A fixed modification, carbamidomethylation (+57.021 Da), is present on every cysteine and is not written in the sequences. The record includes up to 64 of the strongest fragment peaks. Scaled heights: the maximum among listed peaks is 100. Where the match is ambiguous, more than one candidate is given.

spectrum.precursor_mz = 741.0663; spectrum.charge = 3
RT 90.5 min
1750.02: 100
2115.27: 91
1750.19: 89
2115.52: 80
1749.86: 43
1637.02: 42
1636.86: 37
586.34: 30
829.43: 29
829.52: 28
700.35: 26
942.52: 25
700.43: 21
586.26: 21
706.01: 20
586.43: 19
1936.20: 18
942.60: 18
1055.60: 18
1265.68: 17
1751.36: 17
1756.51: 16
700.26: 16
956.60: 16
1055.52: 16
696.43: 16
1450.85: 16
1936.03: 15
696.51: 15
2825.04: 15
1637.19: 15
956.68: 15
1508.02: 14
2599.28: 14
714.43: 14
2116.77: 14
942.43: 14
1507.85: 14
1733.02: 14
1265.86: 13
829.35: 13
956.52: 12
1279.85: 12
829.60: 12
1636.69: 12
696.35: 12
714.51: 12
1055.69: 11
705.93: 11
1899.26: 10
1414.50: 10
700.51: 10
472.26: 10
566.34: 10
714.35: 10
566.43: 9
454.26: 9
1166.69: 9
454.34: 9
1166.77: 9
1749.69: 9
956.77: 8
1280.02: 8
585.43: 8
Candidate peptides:
#1 SVVSVIEGGQPIILENPEGQR, 99%
Elemental formula: C96H161N27O33 | Monoisotopic mass: 2220.1750 Da | Mass error: +0.9 ppm | Intensity explained: 34% | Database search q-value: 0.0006 | Stretches of unproven order: S1-V3, S4-V5, G9-Q10, P11-I12, E18-R21
Ions assigned: 454.26 -> b5-H2O, 472.26 -> b5 or y4-NH3, 585.43 -> b6, 586.34 -> y5, 696.43 -> b7-H2O, 700.35 -> y6, 714.43 -> b7, 829.43 -> y7, 942.52 -> y8, 956.60 -> b10, 1055.60 -> y9, 1166.69 -> b12, 1265.68 -> y11, 1279.85 -> b13, 1450.85 -> y13, 1508.02 -> y14, 1637.02 -> y15, 1733.02 -> b17, 1750.02 -> y16, 1936.20 -> y18

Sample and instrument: The study covers Mycoplasmoides genitalium G37 and Mycoplasma mycoides subsp. capri str. GM12. Experimental condition: strain: JCVI-Syn3A; material: membrane-enriched cell fraction; genotype: synthetic minimal genome; medium: SP4 medium with 3 mg/mL maltose; time: stationary phase; extract: trypsin/Lys-C digest, C18 cleanup. The digest was prepared with trypsin. Which instrument? LTQ Orbitrap Velos Pro. Low-resolution MS/MS; allow 0.5 m/z on fragment masses.